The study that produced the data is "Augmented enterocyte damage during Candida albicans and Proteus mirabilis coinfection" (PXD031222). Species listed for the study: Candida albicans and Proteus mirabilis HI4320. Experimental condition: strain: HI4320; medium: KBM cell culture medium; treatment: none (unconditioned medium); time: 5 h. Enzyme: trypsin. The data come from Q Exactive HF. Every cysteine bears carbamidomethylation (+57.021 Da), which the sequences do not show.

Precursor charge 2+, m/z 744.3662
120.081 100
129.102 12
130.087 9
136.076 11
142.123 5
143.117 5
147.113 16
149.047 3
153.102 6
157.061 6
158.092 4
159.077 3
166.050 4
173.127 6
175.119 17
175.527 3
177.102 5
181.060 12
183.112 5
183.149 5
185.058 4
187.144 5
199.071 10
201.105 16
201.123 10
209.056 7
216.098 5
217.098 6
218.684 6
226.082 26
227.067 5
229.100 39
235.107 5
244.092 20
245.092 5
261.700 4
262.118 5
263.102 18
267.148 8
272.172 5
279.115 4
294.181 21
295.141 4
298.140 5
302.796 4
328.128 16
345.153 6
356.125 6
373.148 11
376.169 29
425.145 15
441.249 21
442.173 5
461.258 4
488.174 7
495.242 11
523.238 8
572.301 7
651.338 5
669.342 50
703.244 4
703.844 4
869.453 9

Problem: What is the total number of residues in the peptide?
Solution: A total of 12 residues.

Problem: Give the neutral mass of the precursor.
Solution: 1486.718 Da, where the mass equals 2 times (m/z − 1.00728).

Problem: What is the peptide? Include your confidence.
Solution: ENFDISLPMFFK (confident, 99%)

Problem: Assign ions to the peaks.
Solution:
ion	m/z
Imm-F	120.081
y1-18	129.102
y1-17	130.087
y1	147.113
IS-28 internal	173.127
IS-18 internal	183.112
PM-28 internal	201.105
IS internal	201.123
a2	216.098
b2-18	226.082
b2-17	227.067
PM internal	229.100
FD-28 internal	235.107
b2	244.092
NF internal	262.118
FD internal	263.102
MF internal	279.115
y2	294.181
b3-18	373.148
PMF internal	376.169
y3	441.249
b4-18	488.174
PMFF internal	523.238
y5	669.342
y7	869.453

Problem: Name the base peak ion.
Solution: m/z 120.081 is assigned as Imm-F, that is, the immonium ion of phenylalanine.

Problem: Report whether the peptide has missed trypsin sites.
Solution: Missed cleavages: none.